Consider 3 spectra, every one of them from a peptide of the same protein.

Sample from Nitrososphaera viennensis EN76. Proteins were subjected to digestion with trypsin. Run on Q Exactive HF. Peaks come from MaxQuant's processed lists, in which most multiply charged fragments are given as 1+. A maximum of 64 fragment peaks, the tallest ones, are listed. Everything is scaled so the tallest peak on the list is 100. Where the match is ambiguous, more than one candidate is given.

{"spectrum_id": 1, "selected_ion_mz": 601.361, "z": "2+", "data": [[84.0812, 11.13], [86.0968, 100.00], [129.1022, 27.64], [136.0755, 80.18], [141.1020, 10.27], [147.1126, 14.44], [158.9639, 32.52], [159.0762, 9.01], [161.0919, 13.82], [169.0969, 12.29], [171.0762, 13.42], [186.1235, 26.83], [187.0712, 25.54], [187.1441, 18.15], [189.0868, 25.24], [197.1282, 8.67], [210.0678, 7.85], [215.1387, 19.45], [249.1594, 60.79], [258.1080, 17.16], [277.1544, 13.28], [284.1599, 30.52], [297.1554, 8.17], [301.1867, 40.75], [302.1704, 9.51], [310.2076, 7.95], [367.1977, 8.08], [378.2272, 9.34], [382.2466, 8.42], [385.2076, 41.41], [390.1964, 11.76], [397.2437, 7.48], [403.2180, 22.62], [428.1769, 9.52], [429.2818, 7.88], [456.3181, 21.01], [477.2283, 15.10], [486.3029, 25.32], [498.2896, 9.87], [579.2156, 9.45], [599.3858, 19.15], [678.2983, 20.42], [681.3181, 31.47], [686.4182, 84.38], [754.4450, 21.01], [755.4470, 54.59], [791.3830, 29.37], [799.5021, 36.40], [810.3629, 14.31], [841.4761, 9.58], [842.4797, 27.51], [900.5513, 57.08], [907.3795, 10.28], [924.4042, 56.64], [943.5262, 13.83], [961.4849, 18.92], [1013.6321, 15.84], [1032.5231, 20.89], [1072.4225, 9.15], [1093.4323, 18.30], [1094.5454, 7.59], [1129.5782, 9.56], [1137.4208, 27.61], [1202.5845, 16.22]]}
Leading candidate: STITISIGKPGK
P(correct): 99%
Explained peaks: 84.08 is K-NH3 immonium | 86.10 is L/I immonium | 129.10 is y1-H2O | 147.11 is y1 | 161.09 is a2 | 171.08 is b2-H2O | 186.12 is y2-H2O | 189.09 is b2 | 284.16 is b3-H2O | 301.19 is y3 | 302.17 is b3 | 385.21 is b4-H2O | 403.22 is b4 | 429.28 is y4 | 486.30 is y5 | 498.29 is b5-H2O | 599.39 is y6 | 686.42 is y7 | 799.50 is y8 | 900.55 is y9 | 1013.63 is y10

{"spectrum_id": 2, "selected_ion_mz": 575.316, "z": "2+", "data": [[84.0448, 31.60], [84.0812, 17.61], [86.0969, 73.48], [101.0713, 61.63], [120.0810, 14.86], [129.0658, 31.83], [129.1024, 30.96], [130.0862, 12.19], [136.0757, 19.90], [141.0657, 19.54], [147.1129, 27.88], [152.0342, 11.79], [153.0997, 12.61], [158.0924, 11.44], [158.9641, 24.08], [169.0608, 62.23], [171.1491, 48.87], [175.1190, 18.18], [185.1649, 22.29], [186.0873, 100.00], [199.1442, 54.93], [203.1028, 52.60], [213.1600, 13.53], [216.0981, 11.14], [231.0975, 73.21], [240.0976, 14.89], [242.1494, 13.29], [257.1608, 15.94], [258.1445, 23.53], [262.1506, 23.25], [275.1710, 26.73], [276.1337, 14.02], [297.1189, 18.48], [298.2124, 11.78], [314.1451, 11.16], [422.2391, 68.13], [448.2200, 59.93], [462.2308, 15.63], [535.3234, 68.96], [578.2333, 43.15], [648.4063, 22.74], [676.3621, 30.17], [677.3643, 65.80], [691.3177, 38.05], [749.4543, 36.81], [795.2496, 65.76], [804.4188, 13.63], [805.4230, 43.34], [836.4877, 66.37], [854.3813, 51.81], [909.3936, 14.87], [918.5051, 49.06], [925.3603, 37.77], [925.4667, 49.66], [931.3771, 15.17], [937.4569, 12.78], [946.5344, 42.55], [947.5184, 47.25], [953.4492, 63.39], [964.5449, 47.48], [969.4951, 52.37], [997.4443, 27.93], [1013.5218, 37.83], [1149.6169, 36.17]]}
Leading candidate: GQQSTILFQK
P(correct): 99%
Explained peaks: 84.04 is Q-NH3 immonium | 84.08 is K-NH3 immonium | 86.10 is L/I immonium | 101.07 is Q immonium | 120.08 is F immonium | 129.10 is y1-H2O | 130.09 is y1-NH3 | 147.11 is y1 | 158.09 is a2 | 169.06 is b2-NH3 | 186.09 is b2 | 257.16 is y2-H2O | 258.14 is y2-NH3 | 275.17 is y2 | 297.12 is b3-NH3 | 314.15 is b3 | 422.24 is y3 | 535.32 is y4 | 648.41 is y5 | 749.45 is y6 | 836.49 is y7 | 946.53 is y8-H2O | 947.52 is y8-NH3 | 964.54 is y8 | 1149.62 is prec

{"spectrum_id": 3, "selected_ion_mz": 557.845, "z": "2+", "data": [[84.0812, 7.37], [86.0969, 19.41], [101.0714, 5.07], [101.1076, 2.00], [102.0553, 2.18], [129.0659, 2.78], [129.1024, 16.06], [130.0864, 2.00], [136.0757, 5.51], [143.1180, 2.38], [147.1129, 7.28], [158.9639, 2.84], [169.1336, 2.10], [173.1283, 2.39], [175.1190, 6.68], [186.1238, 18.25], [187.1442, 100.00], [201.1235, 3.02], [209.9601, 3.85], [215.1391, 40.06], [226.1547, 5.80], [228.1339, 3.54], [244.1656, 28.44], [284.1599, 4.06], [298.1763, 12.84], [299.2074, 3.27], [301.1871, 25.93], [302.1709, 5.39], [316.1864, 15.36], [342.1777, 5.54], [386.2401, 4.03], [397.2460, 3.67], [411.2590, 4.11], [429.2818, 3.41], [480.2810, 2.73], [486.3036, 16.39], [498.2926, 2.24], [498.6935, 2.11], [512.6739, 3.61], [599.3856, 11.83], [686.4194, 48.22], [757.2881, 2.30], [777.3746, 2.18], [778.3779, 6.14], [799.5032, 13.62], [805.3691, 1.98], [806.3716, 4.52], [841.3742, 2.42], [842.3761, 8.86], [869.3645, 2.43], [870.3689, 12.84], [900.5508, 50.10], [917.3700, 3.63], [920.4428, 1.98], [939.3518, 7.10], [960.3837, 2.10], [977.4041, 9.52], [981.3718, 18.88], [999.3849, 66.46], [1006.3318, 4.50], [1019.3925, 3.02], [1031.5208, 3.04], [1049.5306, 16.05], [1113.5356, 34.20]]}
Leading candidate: TITISIGKPGK
P(correct): 98%
Explained peaks: 84.08 is K-NH3 immonium | 86.10 is L/I immonium | 101.11 is K immonium | 129.10 is y1-H2O | 130.09 is y1-NH3 | 147.11 is y1 | 173.13 is IS-CO internal | 186.12 is y2-H2O | 187.14 is a2 | 201.12 is IS internal | 215.14 is b2 | 226.15 is KP internal | 284.16 is y3-NH3 | 298.18 is b3-H2O | 299.21 is IGK internal | 301.19 is y3 | 302.17 is TIS internal | 316.19 is b3 | 386.24 is SIGK internal | 411.26 is b4-H2O | 429.28 is y4 | 486.30 is y5 | 498.29 is b5-H2O | 599.39 is y6 | 799.50 is y8 | 900.55 is y9

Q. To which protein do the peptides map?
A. Uncharacterized protein (NVIE_016740, A0A060HS03).

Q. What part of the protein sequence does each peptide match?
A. GQQSTILFQK (181-190), STITISIGKPGK (585-596), TITISIGKPGK (586-596).

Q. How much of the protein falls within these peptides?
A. They cover 22 of 1202 residues (2%).